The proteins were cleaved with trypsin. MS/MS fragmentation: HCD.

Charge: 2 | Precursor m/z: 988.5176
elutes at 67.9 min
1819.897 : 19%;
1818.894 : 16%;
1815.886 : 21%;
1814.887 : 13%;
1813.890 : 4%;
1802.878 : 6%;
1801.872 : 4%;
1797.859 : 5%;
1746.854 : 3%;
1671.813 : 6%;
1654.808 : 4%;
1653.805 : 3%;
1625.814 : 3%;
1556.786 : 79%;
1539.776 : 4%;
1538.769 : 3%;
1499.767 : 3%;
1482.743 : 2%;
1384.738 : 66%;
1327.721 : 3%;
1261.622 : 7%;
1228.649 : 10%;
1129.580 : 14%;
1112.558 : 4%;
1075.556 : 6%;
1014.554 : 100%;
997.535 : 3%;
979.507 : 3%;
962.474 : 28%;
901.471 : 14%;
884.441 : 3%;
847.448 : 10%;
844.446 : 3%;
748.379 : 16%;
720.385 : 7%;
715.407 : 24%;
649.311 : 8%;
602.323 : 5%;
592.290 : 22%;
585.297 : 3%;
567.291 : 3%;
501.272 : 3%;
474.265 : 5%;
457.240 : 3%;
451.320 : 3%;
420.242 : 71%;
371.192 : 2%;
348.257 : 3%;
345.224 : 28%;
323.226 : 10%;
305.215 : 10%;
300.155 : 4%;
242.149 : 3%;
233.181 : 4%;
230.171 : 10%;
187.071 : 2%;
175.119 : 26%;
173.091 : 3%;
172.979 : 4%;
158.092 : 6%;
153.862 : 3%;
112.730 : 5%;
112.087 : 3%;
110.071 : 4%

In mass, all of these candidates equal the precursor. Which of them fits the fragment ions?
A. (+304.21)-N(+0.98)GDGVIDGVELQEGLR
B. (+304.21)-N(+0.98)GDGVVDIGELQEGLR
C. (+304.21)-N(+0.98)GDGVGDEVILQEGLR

(+304.21)-N(+0.98)GDGVVDIGELQEGLR, choice B. Matched b and y ions stand at 16 for A, 22 for B and 15 for C.

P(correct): 99%
Peak labels: 175.119 y1; 345.224 y3; 474.265 y4; 602.323 y5; 715.407 y6; 844.446 y7; 901.471 y8; 1014.554 y9; 1129.580 y10; 1228.649 y11; 1327.721 y12; 1384.738 y13; 1499.767 y14; 1556.786 y15; 420.242 b1; 592.290 b3; 649.311 b4; 748.379 b5; 847.448 b6; 962.474 b7; 1075.556 b8; 1261.622 b10; 158.092 y1-NH3; 457.240 y4-NH3; 585.297 y5-NH3; 884.441 y8-NH3; 997.535 y9-NH3; 1112.558 y10-NH3; 1482.743 y14-NH3; 1538.769 y15-H2O; 1671.813 b14-NH3; 720.385 a5; 979.507 p-H2O++; 187.071 int(GE); 242.149 int(LQ); 300.155 int(IGE); 371.192 int(ELQ); 112.087 R-NH3 immonium; 305.215 cleaved tag; 1539.776 y15-H2O iso1